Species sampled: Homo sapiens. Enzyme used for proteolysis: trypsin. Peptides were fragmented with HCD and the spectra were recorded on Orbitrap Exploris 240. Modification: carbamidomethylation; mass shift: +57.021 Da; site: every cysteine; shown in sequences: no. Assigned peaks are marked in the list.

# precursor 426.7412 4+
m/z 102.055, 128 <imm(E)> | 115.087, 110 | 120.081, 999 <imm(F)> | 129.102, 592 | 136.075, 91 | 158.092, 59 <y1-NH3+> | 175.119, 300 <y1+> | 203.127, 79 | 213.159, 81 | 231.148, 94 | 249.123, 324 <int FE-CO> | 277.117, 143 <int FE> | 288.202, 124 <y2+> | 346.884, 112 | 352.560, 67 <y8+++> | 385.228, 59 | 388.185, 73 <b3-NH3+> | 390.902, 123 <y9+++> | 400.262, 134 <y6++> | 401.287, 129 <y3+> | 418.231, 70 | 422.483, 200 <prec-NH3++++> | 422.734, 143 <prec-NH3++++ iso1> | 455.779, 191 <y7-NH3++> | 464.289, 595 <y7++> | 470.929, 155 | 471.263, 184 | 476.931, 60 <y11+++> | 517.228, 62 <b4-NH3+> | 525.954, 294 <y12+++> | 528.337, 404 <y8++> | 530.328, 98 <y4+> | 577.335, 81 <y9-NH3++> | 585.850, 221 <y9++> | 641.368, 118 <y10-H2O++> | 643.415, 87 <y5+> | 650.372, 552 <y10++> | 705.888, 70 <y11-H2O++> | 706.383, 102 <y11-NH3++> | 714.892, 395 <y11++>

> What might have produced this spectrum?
{"KFEEDKQRIELLR": "high"}

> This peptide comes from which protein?
Ribosomal RNA-processing protein 7 homolog A (RRP7A, Q9Y3A4), residues 260 to 272; the same sequence is also encoded elsewhere (other genes: 1).